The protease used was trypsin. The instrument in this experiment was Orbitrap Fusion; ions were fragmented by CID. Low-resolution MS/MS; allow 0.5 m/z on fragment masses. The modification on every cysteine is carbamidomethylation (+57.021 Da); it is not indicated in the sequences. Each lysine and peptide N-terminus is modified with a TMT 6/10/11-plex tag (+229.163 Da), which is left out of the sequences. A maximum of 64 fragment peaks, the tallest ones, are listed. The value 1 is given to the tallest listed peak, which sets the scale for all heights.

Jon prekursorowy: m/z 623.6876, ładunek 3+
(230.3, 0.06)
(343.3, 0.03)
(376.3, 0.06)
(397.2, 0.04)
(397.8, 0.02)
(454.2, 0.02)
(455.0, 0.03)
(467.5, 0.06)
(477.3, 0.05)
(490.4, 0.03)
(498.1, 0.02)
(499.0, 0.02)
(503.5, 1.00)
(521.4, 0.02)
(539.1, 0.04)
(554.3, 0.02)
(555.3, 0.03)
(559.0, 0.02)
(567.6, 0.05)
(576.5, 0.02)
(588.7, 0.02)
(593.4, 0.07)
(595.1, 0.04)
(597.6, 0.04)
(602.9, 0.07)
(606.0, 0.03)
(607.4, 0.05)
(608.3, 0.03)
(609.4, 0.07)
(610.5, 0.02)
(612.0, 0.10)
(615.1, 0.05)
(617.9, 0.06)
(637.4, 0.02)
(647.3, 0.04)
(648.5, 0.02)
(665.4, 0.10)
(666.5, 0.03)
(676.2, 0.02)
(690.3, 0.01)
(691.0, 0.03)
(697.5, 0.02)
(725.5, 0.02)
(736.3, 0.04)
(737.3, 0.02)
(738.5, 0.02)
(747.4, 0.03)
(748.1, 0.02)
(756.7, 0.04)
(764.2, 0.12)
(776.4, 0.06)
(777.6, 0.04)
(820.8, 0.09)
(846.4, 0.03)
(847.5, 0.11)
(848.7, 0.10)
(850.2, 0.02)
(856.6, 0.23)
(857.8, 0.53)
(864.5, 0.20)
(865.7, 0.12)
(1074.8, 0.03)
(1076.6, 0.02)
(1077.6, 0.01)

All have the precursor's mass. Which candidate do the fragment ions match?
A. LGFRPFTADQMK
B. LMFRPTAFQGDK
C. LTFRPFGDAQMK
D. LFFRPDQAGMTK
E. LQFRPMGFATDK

Answer: D

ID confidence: very strong
Annotation:
* 343.3 = b1
* 376.3 = y1
* 477.3 = y2
* 503.5 = b6^2
* 602.9 = b8^2
* 609.4 = a3
* 637.4 = b3
* 647.3 = y4-H2O
* 648.5 = y4-H2O isotope
* 665.4 = y4
* 666.5 = y4 isotope
* 736.3 = y5
* 737.3 = y5 isotope
* 747.4 = b11^2
* 764.2 = y11^2
* 847.5 = y6-NH3
* 864.5 = y6
* 1076.6 = y8
* 1077.6 = y8 isotope